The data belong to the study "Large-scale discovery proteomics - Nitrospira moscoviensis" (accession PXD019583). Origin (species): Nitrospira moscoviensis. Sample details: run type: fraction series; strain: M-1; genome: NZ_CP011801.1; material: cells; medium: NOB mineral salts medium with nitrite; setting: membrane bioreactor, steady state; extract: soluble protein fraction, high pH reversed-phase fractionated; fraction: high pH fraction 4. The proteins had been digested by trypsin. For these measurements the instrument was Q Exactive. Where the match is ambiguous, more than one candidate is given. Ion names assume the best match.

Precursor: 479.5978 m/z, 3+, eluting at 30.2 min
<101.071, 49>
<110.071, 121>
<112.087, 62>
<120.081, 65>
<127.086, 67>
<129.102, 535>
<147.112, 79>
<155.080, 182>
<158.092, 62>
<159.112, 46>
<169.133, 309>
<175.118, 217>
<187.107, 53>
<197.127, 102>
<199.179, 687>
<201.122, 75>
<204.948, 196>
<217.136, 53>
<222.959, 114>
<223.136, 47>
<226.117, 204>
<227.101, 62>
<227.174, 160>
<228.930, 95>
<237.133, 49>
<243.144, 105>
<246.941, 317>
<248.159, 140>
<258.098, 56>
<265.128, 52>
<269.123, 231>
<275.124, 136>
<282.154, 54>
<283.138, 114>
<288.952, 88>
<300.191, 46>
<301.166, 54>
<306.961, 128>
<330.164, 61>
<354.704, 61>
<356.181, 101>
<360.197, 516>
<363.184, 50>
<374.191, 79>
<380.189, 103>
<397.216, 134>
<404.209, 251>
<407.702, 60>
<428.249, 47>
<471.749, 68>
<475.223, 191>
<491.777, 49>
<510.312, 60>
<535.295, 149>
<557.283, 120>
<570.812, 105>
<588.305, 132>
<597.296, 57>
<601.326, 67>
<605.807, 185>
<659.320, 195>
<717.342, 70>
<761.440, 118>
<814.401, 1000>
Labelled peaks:
y1	175.118
y4	360.197
y5	475.223
y6	588.305
y7	717.342
y8	814.401
y8^2+	407.702
y9^2+	471.749
y11^2+	557.283
y12^2+	605.807
y12^3+	404.209
b2	227.174
y1-17	158.092
y12-17^2+	597.296
a2	199.179
internal-PGN	269.123
internal-PGNK	397.216
imm(R-17)	112.087
Match: ILPGNKPELDGAGR (firm, 99%)
PTMs: none
Formula: C62H105N19O20
Theoretical neutral mass: 1435.7783 Da
Share of listed intensity explained: 45%
Bond coverage: 9 of 13
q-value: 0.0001
From protein: Uncharacterized protein (NITMOv2_0303, A0A0K2G6Z0)
Taxon: Nitrospira moscoviensis